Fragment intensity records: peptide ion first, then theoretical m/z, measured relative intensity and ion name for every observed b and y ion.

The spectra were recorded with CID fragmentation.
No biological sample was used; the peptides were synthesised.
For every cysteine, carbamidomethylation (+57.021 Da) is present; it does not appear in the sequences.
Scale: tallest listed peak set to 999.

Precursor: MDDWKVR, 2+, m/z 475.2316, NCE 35
175.119 150 y1+
247.075 210 b2+
274.187 360 y2+
294.684 340 y4++
352.198 999 y5++
362.102 420 b3+
402.282 410 y3+
409.711 609 y6++
548.181 120 b4+
588.362 739 y4+
676.276 50 b5+
703.389 649 y5+
775.344 170 b6+
818.416 569 y6+

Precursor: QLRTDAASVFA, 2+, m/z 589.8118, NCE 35
237.123 400 y2+
242.150 10 b2+
336.192 40 y3+
398.251 30 b3+
422.220 30 b8++
423.224 50 y4+
471.754 400 b9++
494.261 30 y5+
499.299 10 b4+
525.783 10 y10++
545.288 639 b10++
565.298 20 y6+
614.326 30 b5+
685.363 50 b6+
756.400 170 b7+
781.373 10 y8+
843.432 130 b8+
937.474 20 y9+
942.500 999 b9+

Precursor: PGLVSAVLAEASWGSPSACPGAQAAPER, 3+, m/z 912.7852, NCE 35
268.166 11 b3+
272.148 11 y5++
304.162 23 y2+
336.177 34 y6++
367.234 80 b4+
371.696 23 y7++
400.206 23 y8++
401.214 643 y3+
448.733 344 y9++
454.266 103 b5+
472.251 253 y4+
525.303 115 b6+
528.748 69 y10++
543.289 207 y5+
564.267 115 y11++
607.783 92 y12++
624.372 276 b7+
656.309 586 y13++
671.347 264 y6+
699.825 264 y14++
728.336 310 y15++
737.456 299 b8+
742.384 172 y7+
799.406 321 y8+
808.493 436 b9+
821.376 287 y16++
864.892 482 y17++
896.458 999 y9+
900.410 907 y18++
937.535 402 b10+
964.931 436 y19++
1000.450 390 y20++
1008.572 505 b11+
1056.489 505 y10+
1056.992 494 y21++
1095.604 436 b12+
1106.526 356 y22++
1127.526 172 y11+
1142.045 344 y23++
1185.561 218 y24++
1214.558 276 y12+
1235.095 149 y25++
1281.684 356 b13+
1291.637 57 y26++
1311.611 379 y13+
1320.148 161 y27++
1338.705 115 b14+
1398.643 57 y14+
1425.737 207 b15+
1455.665 80 y15+
1522.790 23 b16+
1609.822 23 b17+
1641.744 23 y16+
1680.859 92 b18+
1840.890 92 b19+

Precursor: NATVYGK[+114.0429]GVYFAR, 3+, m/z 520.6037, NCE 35
186.087 120 b2+
246.156 40 y2+
278.648 70 y4++
287.135 50 b3+
328.182 30 y5++
356.692 30 y6++
386.203 50 b4+
393.224 190 y3+
424.717 40 b7++
453.227 170 b8++
477.761 60 y7++
502.762 270 b9++
506.272 210 y8++
549.267 50 b5+
556.288 649 y4+
584.293 50 b10++
587.804 509 y9++
606.288 20 b6+
637.338 400 y10++
655.356 50 y5+
657.828 20 b11++
687.862 999 y11++
693.346 20 b12++
712.378 160 y6+
723.380 90 y12++
848.426 10 b7+
905.448 20 b8+
1004.516 10 b9+

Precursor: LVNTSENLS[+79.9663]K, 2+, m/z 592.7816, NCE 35
213.160 290 b2+
314.111 50 y2+
327.203 130 b3+
427.195 30 y3+
428.250 170 b4+
429.684 70 y7++
486.705 160 y8++
515.282 60 b5+
536.240 50 y9++
541.238 120 y4+
644.325 30 b6+
670.281 80 y5+
757.313 240 y6+
758.368 70 b7+
858.360 180 y7+
871.452 50 b8+
972.403 999 y8+
1038.450 10 b9+
1071.472 20 y9+

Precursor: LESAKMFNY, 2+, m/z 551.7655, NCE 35
182.081 100 y1+
243.134 400 b2+
296.124 110 y2+
330.166 40 b3+
401.203 30 b4+
430.702 10 y7++
443.193 60 y3+
461.229 150 b8++
495.223 20 y8++
529.298 230 b5+
574.233 50 y4+
660.339 50 b6+
702.328 80 y5+
773.365 90 y6+
807.407 180 b7+
860.397 999 y7+
921.450 250 b8+
989.440 30 y8+

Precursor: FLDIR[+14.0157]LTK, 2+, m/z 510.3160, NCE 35
147.113 10 y1+
248.160 40 y2+
261.160 180 b2+
322.726 80 y5++
361.245 50 y3+
376.187 270 b3+
380.240 230 y6++
436.782 230 y7++
437.263 10 b7++
489.271 20 b4+
531.361 110 y4+
644.445 400 y5+
659.388 50 b5+
759.472 999 y6+
772.472 90 b6+
872.556 60 y7+
873.519 250 b7+

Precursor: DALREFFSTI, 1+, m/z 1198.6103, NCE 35
456.257 30 b4+
585.299 30 b5+
732.367 20 b6+
879.436 30 b7+
899.462 20 y7+
966.468 20 b8+
1012.546 40 y8+
1067.516 70 b9+
1083.583 999 y9+